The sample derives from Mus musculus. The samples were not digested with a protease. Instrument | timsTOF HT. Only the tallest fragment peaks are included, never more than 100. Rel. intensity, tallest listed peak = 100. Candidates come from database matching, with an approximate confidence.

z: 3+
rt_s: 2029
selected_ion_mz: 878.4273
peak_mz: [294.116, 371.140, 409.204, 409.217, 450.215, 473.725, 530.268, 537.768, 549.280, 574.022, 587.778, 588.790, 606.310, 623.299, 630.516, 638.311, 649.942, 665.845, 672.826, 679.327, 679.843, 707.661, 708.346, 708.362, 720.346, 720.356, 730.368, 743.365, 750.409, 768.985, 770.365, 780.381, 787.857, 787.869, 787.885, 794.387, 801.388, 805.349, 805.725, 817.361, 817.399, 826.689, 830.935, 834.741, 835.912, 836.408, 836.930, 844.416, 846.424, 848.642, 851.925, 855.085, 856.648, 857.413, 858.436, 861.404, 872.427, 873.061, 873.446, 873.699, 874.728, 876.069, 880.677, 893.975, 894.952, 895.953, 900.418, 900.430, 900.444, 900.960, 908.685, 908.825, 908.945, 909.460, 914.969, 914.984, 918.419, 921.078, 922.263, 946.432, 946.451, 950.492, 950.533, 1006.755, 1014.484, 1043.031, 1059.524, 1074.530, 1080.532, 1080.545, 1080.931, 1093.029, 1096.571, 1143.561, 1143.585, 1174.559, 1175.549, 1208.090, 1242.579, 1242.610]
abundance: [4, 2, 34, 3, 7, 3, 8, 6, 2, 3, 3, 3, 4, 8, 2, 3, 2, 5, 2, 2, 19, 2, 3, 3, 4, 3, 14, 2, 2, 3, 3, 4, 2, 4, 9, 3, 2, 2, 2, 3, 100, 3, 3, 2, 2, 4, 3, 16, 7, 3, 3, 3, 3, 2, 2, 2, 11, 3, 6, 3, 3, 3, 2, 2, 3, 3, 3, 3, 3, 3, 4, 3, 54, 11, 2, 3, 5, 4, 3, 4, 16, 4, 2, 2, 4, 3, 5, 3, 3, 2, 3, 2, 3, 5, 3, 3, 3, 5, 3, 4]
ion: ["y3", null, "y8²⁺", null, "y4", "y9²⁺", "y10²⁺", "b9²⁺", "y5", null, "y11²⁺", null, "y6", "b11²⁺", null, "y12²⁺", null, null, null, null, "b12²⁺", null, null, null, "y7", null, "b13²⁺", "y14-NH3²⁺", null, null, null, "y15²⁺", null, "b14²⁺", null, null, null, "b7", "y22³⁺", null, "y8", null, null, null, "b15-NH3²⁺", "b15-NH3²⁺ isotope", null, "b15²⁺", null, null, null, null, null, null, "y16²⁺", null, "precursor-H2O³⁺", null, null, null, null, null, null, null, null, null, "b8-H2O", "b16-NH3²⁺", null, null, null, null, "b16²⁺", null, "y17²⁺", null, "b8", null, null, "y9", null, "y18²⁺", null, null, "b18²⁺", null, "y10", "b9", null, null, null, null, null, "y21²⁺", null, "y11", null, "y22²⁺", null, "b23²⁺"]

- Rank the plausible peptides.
  AFEEEQALRGNLTDLEPNGVRSGM, almost certain